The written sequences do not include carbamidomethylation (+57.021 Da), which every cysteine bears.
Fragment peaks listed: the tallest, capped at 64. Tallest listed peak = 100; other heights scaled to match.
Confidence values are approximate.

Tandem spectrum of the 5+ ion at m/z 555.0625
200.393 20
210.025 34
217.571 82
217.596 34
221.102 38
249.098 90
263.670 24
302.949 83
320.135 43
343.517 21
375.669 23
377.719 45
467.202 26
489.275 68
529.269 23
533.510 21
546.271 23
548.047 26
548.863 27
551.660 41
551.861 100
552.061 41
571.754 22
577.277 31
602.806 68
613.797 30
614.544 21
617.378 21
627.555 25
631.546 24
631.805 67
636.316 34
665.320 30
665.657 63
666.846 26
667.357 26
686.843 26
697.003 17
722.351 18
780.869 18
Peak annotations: 221.102: a2, 249.098: b2, 320.135: b3, 377.719: y6++, 467.202: b4, 489.275: y4, 529.269: y9++, 551.660: precursor-NH3^5, 551.861: precursor-NH3^5 13C, 552.061: precursor-NH3^5 13C2, 602.806: y10++, 617.378: y5, 636.316: y17+++, 665.320: y18+++, 665.657: y18+++ 13C, 666.846: y11++
Best match: (pyro)-QHAFSSHSSGSQSQKFSSEHKNLSR
Match probability: 90%
Other possibilities: none found
Theoretical neutral mass: 2770.2808 Da | Bond coverage: 11 of 24 | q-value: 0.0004 | Protein match: OTU domain-containing protein 4 (OTUD4, Q01804) | Location: 389-413 | Species: Homo sapiens | Residues whose order the peaks leave open: Q1-H2, S5-H7, S9-Q14, S17-E19, N22-R25

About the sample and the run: The sample material stems from Homo sapiens. Whole cell NP-40 extracts; FLAG M2 agarose immunoprecipitation; on-bead trypsin digestion after reduction/alkylation; nanoLC C18 25 cm, 50-min gradient; Q Exactive HF data-dependent top10 acquisition, label free. Sample details: strain: HEK293; material: cells; extract: FLAG immunoprecipitation. enzyme=trypsin. Precursors were fragmented using HCD; instrument: Q Exactive HF.